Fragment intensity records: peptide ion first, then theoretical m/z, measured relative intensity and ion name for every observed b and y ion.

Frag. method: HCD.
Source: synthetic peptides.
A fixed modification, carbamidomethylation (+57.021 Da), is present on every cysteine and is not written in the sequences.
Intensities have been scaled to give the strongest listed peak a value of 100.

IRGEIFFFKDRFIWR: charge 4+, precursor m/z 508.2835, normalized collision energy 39
175.119,75 (y1); 228.632,3 (b4^2); 270.192,6 (b2); 327.214,2 (b3); 358.708,2 (b6^2);
361.198,4 (y2); 389.230,32 (y5^2); 389.886,3 (y8^3); 446.743,11 (y6^2); 456.257,94 (b4);
474.282,4 (y3); 510.791,41 (y7^2); 569.341,60 (b5); 584.325,100 (y8^2); 619.338,6 (b14^3);
621.351,25 (y4); 627.338,4 (b10^2); 657.859,84 (y9^2); 716.409,39 (b6); 731.393,23 (y10^2);
863.477,6 (b7)

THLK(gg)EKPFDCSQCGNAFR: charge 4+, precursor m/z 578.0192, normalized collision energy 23
175.119,4 (y1); 239.114,8 (b2); 282.648,3 (y5^2); 322.187,12 (y2); 352.198,4 (b3);
362.663,24 (y6^2); 393.224,26 (y3); 404.212,4 (b9^3); 426.240,3 (b6^2); 426.693,5 (y7^2);
457.556,7 (b10^3); 470.209,3 (y8^2); 486.566,12 (b11^3); 507.267,27 (y4); 529.252,34 (b12^3);
564.289,100 (y5); 582.596,21 (b13^3); 594.336,2 (b4); 605.814,14 (b9^2); 639.617,3 (b15^3);
663.297,11 (b16^3); 685.830,40 (b10^2); 690.988,2 (y16^3); 723.378,5 (b5); 724.320,99 (y6);
729.346,51 (b11^2); 793.375,61 (b12^2); 852.378,7 (y7); 873.390,8 (b13^2); 901.901,4 (b14^2)

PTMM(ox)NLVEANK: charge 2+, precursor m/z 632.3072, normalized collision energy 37
147.113,100 (y1); 199.108,86 (b2); 261.156,80 (y2); 330.148,29 (b3); 332.193,64 (y3);
461.235,76 (y4); 477.184,30 (b4); 560.304,52 (y5); 591.227,39 (b5); 673.388,12 (y6);
704.311,51 (b6); 787.431,25 (y7); 803.379,11 (b7); 934.466,13 (y8); 1166.554,12 (y10)

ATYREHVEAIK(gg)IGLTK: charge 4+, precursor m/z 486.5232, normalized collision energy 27
147.113,16 (y1); 173.092,3 (b2); 248.160,24 (y2); 266.179,5 (y5^2); 361.245,10 (y3);
379.683,13 (b6^2); 387.248,6 (y6^2); 418.266,100 (y4); 429.217,15 (b7^2); 443.790,1 (y7^2);
471.581,22 (b11^3); 492.257,1 (b4); 493.738,24 (b8^2); 509.276,10 (b12^3); 528.283,3 (b13^3);
529.257,76 (b9^2); 531.350,63 (y5); 565.977,4 (b14^3); 585.799,36 (b10^2); 591.000,7 (y14^3);
599.660,3 (b15^3); 624.683,3 (y15^3); 706.868,20 (b11^2); 758.358,13 (b6); 763.410,2 (b12^2);
773.488,5 (y6); 791.920,3 (b13^2); 857.426,3 (b7); 1057.506,3 (b9); 1170.590,4 (b10)

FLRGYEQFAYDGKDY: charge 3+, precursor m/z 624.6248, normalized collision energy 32
182.081,31 (y1); 261.160,3 (b2); 297.108,9 (y2); 319.176,4 (b5^2); 380.661,9 (y6^2);
383.698,22 (b6^2); 416.180,24 (y7^2); 417.261,19 (b3); 425.203,15 (y3); 447.727,12 (b7^2);
474.282,58 (b4); 482.225,50 (y4); 521.261,13 (b8^2); 556.780,1 (b9^2); 597.251,58 (y5);
637.346,92 (b5); 760.315,65 (y6); 766.388,75 (b6); 831.352,43 (y7); 845.897,6 (b14^2);
894.447,100 (b7); 978.420,18 (y8); 1041.515,14 (b8); 1106.479,1 (y9); 1112.552,12 (b9);
1275.616,1 (b10); 1390.643,1 (b11)

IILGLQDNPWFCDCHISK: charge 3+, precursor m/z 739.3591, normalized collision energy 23
147.113,1 (y1); 227.175,46 (b2); 234.145,3 (y2); 340.259,8 (b3); 397.281,5 (b4);
510.365,3 (b5); 644.318,1 (y5); 675.292,5 (y10^2); 732.313,3 (y11^2); 789.827,8 (y12^2);
853.856,15 (y13^2); 867.493,1 (b8); 910.398,10 (y14^2); 919.376,6 (y7); 938.909,49 (y15^2);
995.451,100 (y16^2); 1051.993,5 (y17^2); 1066.444,5 (y8); 1349.577,4 (y10)

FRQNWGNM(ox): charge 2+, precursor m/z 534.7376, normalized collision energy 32
166.053,97 (y1); 280.096,31 (y2); 304.177,29 (b2); 337.118,14 (y3); 395.193,16 (b6^2);
432.235,13 (b3); 523.197,8 (y4); 546.278,85 (b4); 732.358,46 (b5); 789.379,100 (b6);
903.422,72 (b7)

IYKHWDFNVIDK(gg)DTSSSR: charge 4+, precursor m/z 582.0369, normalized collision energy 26
175.119,8 (y1); 262.151,7 (y2); 269.135,5 (y5^2); 277.155,12 (b2); 349.183,37 (y3);
364.698,3 (b5^2); 422.211,24 (b6^2); 436.215,99 (y4); 447.717,37 (y7^2); 495.745,17 (b7^2);
505.231,31 (y8^2); 533.253,5 (y13^3); 537.263,100 (y5); 542.309,9 (b4); 552.767,50 (b8^2);
558.619,7 (b12^3); 561.773,68 (y9^2); 595.280,5 (y14^3); 596.962,35 (b13^3); 602.301,81 (b9^2);
611.307,23 (y10^2); 630.644,12 (b14^3); 640.966,8 (y15^3); 652.290,85 (y6); 658.843,21 (b10^2);
659.655,5 (b15^3); 668.329,15 (y11^2); 683.664,36 (y16^3); 716.356,39 (b11^2); 728.388,5 (b5);
738.019,61 (y17^3); 741.863,15 (y12^2); 799.376,9 (y13^2); 837.425,10 (b12^2); 843.415,14 (b6);
892.416,5 (y14^2); 894.428,10 (y7); 894.939,6 (b13^2); 960.945,8 (y15^2); 990.483,8 (b7);
1009.454,29 (y8); 1104.526,6 (b8); 1122.539,8 (y9); 1203.595,7 (b9)

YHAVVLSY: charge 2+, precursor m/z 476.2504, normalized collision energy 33
182.081,100 (y1); 269.113,50 (y2); 301.130,42 (b2); 372.167,58 (b3); 385.713,4 (b7^2);
471.235,49 (b4); 570.303,41 (b5); 683.388,14 (b6); 770.420,3 (b7)

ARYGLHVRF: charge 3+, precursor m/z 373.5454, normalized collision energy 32
166.086,2 (y1); 228.146,12 (b2); 279.661,56 (y4^2); 322.187,19 (y2); 349.690,9 (b6^2);
364.714,4 (y6^2); 391.209,5 (b3); 421.256,100 (y3); 446.245,5 (y7^2); 448.230,71 (b4);
558.315,43 (y4); 561.314,50 (b5); 671.399,2 (y5); 698.373,3 (b6); 728.420,3 (y6)

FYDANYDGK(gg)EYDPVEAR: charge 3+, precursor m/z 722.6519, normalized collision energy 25
175.119,6 (y1); 246.156,13 (y2); 286.164,21 (y5^2); 311.139,20 (b2); 343.677,4 (y6^2);
375.199,9 (y3); 426.166,22 (b3); 474.267,3 (y4); 497.203,5 (b4); 571.320,100 (y5);
610.799,5 (y9^2); 639.310,9 (y10^2); 686.347,42 (y6); 696.823,10 (y11^2); 740.804,2 (b11^2);
774.309,3 (b6); 778.355,18 (y12^2); 798.318,6 (b12^2); 835.376,19 (y13^2); 849.410,35 (y7);
870.895,20 (y14^2); 889.336,5 (b7); 928.408,71 (y15^2); 978.453,32 (y8); 1009.940,19 (y16^2);
1220.591,5 (y9); 1277.612,9 (y10); 1317.538,2 (b10); 1392.639,7 (y11)

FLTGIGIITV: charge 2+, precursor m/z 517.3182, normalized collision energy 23
118.086,28 (y1); 219.134,100 (y2); 261.160,24 (b2); 419.229,18 (b4); 532.313,17 (b5);
702.419,63 (b7); 815.503,24 (b8); 916.550,21 (b9)

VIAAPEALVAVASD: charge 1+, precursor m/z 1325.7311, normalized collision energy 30
213.160,8 (b2); 284.197,25 (b3); 355.234,30 (b4); 581.329,95 (b6); 652.366,100 (b7);
765.451,53 (b8); 864.519,34 (b9); 935.556,30 (b10); 971.504,7 (y10); 1034.625,5 (b11)